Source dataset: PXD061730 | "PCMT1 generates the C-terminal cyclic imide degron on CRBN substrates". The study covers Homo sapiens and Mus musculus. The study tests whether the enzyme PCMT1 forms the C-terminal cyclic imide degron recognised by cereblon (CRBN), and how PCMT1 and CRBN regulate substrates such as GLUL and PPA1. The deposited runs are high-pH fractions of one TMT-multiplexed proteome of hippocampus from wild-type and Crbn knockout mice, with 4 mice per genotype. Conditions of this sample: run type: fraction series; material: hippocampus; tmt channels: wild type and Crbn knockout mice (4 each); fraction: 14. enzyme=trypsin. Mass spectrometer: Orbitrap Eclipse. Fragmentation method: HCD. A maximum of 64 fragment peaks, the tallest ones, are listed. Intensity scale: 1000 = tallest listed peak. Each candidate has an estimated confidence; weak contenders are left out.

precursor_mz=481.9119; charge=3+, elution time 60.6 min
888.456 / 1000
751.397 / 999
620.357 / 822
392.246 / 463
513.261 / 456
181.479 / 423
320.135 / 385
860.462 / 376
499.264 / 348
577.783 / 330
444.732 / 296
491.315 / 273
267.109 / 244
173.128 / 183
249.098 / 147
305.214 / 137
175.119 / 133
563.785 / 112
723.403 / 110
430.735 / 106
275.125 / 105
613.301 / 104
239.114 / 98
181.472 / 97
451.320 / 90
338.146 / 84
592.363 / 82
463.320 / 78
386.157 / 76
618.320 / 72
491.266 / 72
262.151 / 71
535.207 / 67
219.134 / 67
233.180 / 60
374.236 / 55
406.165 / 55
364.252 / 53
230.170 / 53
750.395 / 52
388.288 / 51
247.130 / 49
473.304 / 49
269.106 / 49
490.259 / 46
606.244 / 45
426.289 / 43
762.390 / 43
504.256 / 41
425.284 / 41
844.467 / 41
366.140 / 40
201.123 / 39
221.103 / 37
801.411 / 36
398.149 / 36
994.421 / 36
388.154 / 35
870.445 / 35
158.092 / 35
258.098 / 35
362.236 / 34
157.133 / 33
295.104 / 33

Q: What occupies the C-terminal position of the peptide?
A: S, that is, serine.

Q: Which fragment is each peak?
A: {"y(2)": 219.134, "b(1)": 392.246, "b(2)": 491.315, "b(3)": 620.357, "b(4)": 751.397, "b(5)": 888.456, "b(5)^2+": 444.732, "b(6)^2+": 513.261, "b(7)^2+": 577.783, "b(8)^2+": 613.301, "y(2)-H2O": 201.123, "b(2)-H2O": 473.304, "b(5)-H2O": 870.445, "b(6)-H2O^2+": 504.256, "a(1)": 364.252, "a(2)": 463.320, "a(3)": 592.363, "a(4)": 723.403, "a(5)": 860.462, "int. HE-CO": 239.114, "int. HH-CO": 247.130, "int. HE-H2O": 249.098, "int. HE": 267.109, "int. MH": 269.106, "int. HH": 275.125, "int. HEA-H2O": 320.135, "int. HEA": 338.146, "int. EMH": 398.149, "int. MHH": 406.165, "int. EMHH": 535.207, "tag ion": 305.214}

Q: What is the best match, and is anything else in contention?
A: [TMTpro]-SVEMHHEALS
Posterior probability: 99%